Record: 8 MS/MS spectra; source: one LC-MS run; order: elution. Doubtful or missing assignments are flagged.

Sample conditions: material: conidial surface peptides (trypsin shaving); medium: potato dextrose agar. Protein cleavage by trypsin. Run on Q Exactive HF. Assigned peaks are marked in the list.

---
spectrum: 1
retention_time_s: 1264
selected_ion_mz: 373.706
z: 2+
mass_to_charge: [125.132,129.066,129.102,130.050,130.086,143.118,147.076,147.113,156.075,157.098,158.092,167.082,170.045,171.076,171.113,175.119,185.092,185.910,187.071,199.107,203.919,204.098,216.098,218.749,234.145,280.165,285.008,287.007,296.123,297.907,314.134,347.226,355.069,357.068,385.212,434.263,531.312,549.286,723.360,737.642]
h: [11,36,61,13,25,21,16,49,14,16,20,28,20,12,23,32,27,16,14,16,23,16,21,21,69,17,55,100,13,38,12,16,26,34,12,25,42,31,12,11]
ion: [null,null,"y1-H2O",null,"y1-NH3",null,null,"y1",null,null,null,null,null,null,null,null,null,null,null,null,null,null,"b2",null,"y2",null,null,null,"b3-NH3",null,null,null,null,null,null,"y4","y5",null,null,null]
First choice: QSPLSSK, weak, 55%

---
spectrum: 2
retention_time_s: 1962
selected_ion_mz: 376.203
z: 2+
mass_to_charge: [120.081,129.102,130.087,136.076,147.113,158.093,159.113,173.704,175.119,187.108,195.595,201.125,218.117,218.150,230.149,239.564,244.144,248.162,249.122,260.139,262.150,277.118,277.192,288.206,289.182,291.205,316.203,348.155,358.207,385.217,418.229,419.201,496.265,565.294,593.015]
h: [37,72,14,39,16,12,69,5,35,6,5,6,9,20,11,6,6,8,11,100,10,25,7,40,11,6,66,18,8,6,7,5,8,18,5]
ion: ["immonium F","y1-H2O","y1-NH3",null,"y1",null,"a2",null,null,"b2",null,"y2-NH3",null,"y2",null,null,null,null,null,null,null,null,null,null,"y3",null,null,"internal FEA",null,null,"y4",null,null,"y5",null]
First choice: SVFEAAK, strong, 85%
Mods: none | Formula: C34H54N8O11 | Monoisotopic mass: 750.3912 Da | Explained intensity: 40%

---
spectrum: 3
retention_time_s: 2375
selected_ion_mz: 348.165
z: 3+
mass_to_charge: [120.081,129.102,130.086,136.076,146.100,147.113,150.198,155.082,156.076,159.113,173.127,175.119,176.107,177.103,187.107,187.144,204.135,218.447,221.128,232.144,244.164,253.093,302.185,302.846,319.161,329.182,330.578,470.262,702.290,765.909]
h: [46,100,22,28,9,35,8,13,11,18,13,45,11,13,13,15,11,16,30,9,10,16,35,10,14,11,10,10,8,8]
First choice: unassigned

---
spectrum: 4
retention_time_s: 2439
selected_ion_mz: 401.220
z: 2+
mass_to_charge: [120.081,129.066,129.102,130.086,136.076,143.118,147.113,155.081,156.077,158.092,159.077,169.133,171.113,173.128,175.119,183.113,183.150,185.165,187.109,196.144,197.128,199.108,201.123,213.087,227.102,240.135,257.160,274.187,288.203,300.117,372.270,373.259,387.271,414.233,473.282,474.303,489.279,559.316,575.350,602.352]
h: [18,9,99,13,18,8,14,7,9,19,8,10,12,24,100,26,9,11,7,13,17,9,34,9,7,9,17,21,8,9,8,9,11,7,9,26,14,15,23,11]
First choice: not identified

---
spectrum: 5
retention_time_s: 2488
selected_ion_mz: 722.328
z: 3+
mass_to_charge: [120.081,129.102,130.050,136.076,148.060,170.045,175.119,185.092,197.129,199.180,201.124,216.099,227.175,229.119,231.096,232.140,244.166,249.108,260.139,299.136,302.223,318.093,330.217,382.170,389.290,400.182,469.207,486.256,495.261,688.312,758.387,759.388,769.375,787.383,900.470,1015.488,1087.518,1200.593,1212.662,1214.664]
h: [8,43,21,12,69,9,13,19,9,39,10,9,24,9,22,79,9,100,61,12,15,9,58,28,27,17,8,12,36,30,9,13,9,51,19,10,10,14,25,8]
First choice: unidentified

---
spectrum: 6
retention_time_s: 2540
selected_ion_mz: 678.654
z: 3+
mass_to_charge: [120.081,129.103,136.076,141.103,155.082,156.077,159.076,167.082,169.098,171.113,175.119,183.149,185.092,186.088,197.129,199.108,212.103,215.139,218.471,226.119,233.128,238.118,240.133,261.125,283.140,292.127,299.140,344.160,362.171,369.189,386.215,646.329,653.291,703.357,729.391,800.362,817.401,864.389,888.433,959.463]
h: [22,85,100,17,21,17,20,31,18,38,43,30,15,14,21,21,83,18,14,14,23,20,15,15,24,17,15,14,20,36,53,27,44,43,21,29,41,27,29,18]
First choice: no reliable match

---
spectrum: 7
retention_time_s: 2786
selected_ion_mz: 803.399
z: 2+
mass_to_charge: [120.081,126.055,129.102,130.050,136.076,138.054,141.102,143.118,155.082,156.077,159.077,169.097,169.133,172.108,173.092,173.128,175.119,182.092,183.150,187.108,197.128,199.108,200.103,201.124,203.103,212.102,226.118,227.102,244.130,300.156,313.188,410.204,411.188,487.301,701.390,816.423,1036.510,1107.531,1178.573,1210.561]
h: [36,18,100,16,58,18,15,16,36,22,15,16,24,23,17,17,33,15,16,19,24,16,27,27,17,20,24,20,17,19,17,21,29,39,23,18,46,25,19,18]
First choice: no peptide assigned

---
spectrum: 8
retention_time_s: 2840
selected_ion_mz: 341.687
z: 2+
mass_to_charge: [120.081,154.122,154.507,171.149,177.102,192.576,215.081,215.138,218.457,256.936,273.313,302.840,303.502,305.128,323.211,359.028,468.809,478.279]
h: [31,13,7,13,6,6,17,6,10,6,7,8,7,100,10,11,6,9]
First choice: no peptide assigned